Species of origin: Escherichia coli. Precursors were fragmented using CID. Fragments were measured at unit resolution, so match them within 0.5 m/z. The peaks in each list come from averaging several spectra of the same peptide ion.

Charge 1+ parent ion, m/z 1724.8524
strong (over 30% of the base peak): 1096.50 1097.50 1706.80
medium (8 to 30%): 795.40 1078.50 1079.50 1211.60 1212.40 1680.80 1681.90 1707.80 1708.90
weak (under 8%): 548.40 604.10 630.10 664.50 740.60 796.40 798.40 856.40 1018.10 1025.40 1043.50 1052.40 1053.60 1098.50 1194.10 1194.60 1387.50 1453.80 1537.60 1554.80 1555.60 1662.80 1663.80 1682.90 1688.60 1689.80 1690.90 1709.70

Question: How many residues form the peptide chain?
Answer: Length: 15 residues.

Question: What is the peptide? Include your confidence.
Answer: VATLEDATEMVNLYR (0.99)

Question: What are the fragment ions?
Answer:
- y(6), 795.40
- y(6)+i, 796.40
- b(10)-18, 1043.50
- y(9)-18, 1078.50
- y(9)-17, 1079.50
- y(9), 1096.50
- y(9)+i, 1097.50
- y(10), 1211.60
- y(10)+i, 1212.40
- y(12), 1453.80
- y(13), 1554.80
- prec-18, 1706.80

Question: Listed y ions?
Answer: y6, y9, y10, y12 and y13.